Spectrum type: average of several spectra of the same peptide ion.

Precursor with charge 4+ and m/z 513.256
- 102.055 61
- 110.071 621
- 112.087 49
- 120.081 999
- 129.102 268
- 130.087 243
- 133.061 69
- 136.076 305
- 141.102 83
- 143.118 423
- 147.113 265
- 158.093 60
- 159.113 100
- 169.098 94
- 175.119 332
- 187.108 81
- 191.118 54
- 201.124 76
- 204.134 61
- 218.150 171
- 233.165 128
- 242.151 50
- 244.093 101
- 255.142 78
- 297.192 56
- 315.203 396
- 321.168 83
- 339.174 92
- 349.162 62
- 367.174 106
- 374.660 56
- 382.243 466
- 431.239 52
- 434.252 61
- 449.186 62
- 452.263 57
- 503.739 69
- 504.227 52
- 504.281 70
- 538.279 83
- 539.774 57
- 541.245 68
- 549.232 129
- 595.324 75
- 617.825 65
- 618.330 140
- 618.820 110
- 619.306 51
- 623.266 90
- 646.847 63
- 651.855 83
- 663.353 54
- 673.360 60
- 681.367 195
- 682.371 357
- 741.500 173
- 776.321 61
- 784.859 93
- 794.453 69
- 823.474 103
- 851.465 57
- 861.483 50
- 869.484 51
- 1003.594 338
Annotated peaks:
  110.07 Imm-H
  120.08 Imm-F
  129.10 y1-H2O
  130.09 y1-NH3
  136.08 Imm-Y
  141.10 int. PA-CO
  147.11 y1
  169.10 int. PA
  201.12 y2-NH3
  218.15 y2
  242.15 int. QL
  244.09 b2
  297.19 y3-H2O
  315.20 y3
  367.17 int. GTAH
  434.25 y4-H2O
  452.26 y4
  663.35 y7-H2O
  681.37 y7
  776.32 b7
  794.45 y8
Proposed sequence: DQLNPGEYGLFLGTAHPAK plus a sodium ion in place of a proton (+21.982 Da), site not determined
Confidence in the match: strong, 90%
Species: Escherichia coli

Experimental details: Sample species: Escherichia coli. Fragmentation by HCD.